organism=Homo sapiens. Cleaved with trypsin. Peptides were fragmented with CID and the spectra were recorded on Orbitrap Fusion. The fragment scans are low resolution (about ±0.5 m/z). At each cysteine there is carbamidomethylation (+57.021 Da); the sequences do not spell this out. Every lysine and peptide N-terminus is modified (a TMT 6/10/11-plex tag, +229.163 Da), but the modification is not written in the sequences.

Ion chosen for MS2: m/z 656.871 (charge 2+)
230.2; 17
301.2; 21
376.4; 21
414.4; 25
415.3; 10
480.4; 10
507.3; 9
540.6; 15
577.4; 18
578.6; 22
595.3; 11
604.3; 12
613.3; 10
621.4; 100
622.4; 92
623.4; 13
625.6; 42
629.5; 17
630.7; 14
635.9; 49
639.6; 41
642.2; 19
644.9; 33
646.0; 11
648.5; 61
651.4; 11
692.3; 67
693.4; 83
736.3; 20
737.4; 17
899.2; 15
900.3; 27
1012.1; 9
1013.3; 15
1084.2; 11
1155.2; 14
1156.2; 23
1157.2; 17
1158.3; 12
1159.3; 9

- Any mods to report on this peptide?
  No reportable modification.

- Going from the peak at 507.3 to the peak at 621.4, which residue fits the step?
  The peaks are 114.1 apart, matching asparagine (N) with residue mass 114.0.

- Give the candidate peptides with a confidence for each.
  TFVDNMK
Assignment confidence: 95%
Competing matches: n/a

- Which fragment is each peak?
  376.4 (y1) | 507.3 (y2) | 577.4 (b3) | 604.3 (y3-17) | 621.4 (y3) | 692.3 (b4) | 736.3 (y4)